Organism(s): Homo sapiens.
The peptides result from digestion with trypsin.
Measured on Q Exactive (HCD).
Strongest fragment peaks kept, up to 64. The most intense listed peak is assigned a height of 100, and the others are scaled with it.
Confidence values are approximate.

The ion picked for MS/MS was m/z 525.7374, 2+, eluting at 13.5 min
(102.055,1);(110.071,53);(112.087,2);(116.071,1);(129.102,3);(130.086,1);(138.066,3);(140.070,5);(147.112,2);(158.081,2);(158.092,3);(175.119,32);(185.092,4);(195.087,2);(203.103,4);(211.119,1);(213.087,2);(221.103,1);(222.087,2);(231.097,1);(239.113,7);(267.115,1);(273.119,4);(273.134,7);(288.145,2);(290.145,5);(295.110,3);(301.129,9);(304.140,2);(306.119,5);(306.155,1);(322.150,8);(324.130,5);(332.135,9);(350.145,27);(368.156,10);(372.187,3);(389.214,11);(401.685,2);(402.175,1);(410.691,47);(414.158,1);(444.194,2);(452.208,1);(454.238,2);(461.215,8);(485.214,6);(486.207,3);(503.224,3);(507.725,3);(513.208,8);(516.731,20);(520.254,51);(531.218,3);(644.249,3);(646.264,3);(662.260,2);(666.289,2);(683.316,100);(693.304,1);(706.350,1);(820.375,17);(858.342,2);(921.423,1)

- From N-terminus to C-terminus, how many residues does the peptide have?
  It has 8 residues.

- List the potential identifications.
  ETHYMVDR
Est. probability: 0.99

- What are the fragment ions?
  102.055 is a1+, 110.071 is immonium H, 112.087 is immonium R-NH3, 158.092 is y1-NH3+, 175.119 is y1+, 203.103 is a2+, 211.119 is internal TH-CO, 213.087 is b2-H2O+, 221.103 is internal TH-H2O, 231.097 is b2+, 239.113 is internal TH, 267.115 is internal YM-CO, 273.119 is y2-NH3+, 273.134 is internal HY-CO, 290.145 is y2+, 295.110 is internal YM, 301.129 is internal HY, 350.145 is b3-H2O+, 368.156 is b3+, 372.187 is y3-NH3+, 389.214 is y3+, 401.685 is y6-H2O++, 402.175 is y6-NH3++, 410.691 is y6++, 452.208 is y7-H2O++, 461.215 is y7++, 503.224 is y4-NH3+, 513.208 is b4-H2O+, 516.731 is p-H2O++, 520.254 is y4+, 531.218 is b4+, 644.249 is b5-H2O+, 662.260 is b5+, 666.289 is y5-NH3+, 683.316 is y5+, 820.375 is y6+, 858.342 is b7-H2O+, 921.423 is y7+

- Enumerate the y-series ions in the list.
  y1, y2, y3, y4, y5, y6 and y7.

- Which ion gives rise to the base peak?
  The peak at m/z 683.316 belongs to y5+, i.e. the last 5 residues (YMVDR), charge 1+.